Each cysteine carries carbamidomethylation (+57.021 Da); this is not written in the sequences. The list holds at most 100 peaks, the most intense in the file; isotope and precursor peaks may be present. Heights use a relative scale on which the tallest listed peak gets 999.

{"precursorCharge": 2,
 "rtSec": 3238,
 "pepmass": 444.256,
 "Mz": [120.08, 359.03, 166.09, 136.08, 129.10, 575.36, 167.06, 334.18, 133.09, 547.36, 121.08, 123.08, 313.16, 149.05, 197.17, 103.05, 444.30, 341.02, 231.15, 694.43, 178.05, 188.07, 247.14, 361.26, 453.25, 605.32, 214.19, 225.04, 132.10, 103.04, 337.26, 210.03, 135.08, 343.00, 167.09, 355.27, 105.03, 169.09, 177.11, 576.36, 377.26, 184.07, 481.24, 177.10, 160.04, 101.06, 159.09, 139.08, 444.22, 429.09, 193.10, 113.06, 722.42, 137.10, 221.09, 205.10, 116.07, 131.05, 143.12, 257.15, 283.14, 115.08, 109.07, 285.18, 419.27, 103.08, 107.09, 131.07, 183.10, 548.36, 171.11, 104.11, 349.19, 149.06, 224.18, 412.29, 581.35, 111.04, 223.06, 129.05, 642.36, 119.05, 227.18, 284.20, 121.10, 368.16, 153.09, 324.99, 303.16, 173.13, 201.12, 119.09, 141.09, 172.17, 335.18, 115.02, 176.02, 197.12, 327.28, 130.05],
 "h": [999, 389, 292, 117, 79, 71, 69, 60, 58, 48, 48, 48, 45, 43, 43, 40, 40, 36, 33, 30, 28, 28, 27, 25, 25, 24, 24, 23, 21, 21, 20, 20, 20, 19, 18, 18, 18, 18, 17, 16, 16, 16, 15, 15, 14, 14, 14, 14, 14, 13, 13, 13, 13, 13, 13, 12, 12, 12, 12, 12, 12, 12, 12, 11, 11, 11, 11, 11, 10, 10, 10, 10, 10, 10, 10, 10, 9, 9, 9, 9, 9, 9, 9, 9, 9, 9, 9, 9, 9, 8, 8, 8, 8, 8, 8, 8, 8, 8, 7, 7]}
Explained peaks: 166.09: y1 +F; 313.16: y2 +F; 355.27: b3 +KIL; 412.29: b4 +G; 575.36: b5 +Y; 722.42: b6 +F; 224.18: b2-H2O; 337.26: b3-H2O; 214.19: a2; 327.28: a3; 547.36: a5; 694.43: a6; 143.12: int LG-CO; 171.11: int LG; 193.10: int GY-CO; 221.09: int GY; 227.18: int IL; 284.20: int ILG; 334.18: int LGY; 368.16: int GYF; 481.24: int LGYF; 120.08: Imm-F; 136.08: Imm-Y; 121.08: Imm-F isotope; 167.09: y1 isotope; 335.18: int LGY isotope; 548.36: a5 isotope; 576.36: b5 isotope
Top candidate: KILGYFF (80%)

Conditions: Material from Macrostomum lignano was analysed. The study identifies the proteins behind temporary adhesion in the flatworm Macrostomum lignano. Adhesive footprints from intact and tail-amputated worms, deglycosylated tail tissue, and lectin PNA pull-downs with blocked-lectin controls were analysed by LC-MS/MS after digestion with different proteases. Recorded for this sample: strain: DV1; material: tail tissue; extract: deglycosylated. Peptides were produced with Lys-N as the protease. MS2 spectra: HCD, acquired on Q Exactive.